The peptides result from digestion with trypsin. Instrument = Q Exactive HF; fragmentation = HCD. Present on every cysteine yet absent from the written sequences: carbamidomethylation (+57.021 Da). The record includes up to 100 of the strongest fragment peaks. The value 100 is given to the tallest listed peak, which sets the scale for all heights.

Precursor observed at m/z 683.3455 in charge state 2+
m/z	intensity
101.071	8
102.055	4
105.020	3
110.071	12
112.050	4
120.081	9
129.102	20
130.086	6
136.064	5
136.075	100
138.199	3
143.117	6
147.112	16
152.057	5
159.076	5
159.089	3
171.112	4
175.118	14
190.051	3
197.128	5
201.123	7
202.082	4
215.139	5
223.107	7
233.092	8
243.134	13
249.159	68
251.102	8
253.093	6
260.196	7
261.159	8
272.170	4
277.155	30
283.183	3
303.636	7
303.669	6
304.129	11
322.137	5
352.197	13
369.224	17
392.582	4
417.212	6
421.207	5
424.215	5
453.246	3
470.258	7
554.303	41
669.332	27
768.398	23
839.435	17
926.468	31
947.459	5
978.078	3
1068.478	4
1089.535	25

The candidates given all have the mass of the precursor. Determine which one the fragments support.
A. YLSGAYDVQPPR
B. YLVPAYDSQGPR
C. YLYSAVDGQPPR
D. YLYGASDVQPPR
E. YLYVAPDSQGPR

YLYSAVDGQPPR, choice C. Ion matches (b and y): 6 for A, 4 for B, 10 for C, 6 for D and 5 for E.

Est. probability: 0.90
Assigned peaks:
Imm-Q: 101.071
Imm-Y: 136.075
int(AV-CO): 143.117
int(SA): 159.076
int(AV): 171.112
y1: 175.118
int(YS-CO): 223.107
int(YS-H2O): 233.092
a2: 249.159
int(YS): 251.102
y2: 272.170
b2: 277.155
int(YSA-H2O): 304.129
int(YSA): 322.137
y3-NH3: 352.197
y3: 369.224
int(YSAV): 421.207
y5: 554.303
y6: 669.332
y7: 768.398
y8: 839.435
y9: 926.468
y10: 1089.535